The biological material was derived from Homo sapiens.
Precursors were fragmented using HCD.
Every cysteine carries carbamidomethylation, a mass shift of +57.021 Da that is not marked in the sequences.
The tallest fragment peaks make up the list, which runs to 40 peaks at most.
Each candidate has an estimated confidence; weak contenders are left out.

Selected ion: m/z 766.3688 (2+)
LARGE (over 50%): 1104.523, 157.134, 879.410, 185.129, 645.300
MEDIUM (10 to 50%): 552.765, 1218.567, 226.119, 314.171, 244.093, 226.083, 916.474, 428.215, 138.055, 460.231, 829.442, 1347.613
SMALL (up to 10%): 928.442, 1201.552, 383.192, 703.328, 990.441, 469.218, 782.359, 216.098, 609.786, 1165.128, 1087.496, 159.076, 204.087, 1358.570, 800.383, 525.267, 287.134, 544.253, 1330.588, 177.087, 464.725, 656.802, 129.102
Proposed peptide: ALENPQPHPGWQGT (confidence 99%)
PTMs: none
Calculated mass: 1530.7215 Da
From protein: Bile salt-activated lipase (CEL, P19835)
Position in protein: 61-74
Protein's organism: Homo sapiens
Measured neutral mass: 1530.723 Da
Residues the ladder does not order: A1-L2, P9-Q12, G13-T14
Explained peaks: 157.134 = a2, 159.076 = y2-H2O, 177.087 = y2, 185.129 = b2, 216.098 = int EN-CO, 226.083 = int EN-H2O, 226.119 = int PQ, 244.093 = int EN, 287.134 = y3-H2O, 314.171 = b3, 428.215 = b4, 460.231 = int PQPH, 469.218 = int PGWQ, 525.267 = b5, 544.253 = y10-NH3++, 552.765 = y10++, 609.786 = y11++, 645.300 = y6, 703.328 = int PHPGWQ, 782.359 = y7, 879.410 = y8, 990.441 = y9-NH3, 1087.496 = y10-NH3, 1104.523 = y10, 1218.567 = y11, 1330.588 = y12-NH3, 1347.613 = y12